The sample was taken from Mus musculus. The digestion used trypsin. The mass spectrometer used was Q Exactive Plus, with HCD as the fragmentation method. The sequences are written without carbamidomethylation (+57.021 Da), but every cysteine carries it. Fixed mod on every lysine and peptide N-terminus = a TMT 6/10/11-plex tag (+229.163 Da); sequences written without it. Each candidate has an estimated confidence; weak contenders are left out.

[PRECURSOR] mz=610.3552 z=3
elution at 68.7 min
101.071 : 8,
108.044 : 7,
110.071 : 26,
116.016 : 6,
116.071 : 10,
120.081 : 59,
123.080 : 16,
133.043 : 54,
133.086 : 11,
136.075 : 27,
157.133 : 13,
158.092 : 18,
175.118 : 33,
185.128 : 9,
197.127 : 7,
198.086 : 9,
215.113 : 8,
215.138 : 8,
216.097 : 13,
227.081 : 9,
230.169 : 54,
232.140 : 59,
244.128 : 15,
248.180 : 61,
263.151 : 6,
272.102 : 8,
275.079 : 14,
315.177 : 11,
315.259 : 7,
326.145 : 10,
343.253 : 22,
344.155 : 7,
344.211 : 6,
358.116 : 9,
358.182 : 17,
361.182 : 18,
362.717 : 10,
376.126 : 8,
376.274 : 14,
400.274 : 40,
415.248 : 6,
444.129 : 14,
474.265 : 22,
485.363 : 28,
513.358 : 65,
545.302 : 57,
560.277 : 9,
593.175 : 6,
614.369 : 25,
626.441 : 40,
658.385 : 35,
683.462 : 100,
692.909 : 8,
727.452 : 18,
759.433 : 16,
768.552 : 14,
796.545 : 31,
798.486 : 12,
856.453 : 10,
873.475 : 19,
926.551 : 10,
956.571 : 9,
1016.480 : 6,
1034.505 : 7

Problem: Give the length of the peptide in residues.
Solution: It has 15 residues.

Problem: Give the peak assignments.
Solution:
- 133.043: imm(C(cam))
- 157.133: int. LA-CO
- 158.092: y(1)-NH3
- 175.118: y(1)
- 185.128: int. LA
- 197.127: int. TL-H2O
- 198.086: int. NT-H2O
- 215.113: y(2)-NH3
- 215.138: int. TL
- 216.097: int. NT
- 230.169: cleaved tag
- 232.140: y(2)
- 275.079: int. CN
- 315.259: a(1)
- 343.253: b(1)
- 344.155: y(3)-NH3
- 358.116: int. CNT-H2O
- 361.182: y(3)
- 376.126: int. CNT
- 400.274: b(2)
- 474.265: y(4)
- 485.363: a(3)
- 513.358: b(3)
- 545.302: y(5)
- 626.441: b(4)
- 658.385: y(6)
- 683.462: b(5)
- 759.433: y(7)
- 768.552: a(6)
- 796.545: b(6)
- 856.453: y(8)-NH3
- 873.475: y(8)
- 956.571: b(7)
- 1016.480: y(9)-NH3

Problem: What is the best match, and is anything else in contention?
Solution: LGILGLCNTLAIEGR
ID confidence: 99%

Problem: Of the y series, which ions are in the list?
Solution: y1, y2, y3, y4, y5, y6, y7 and y8.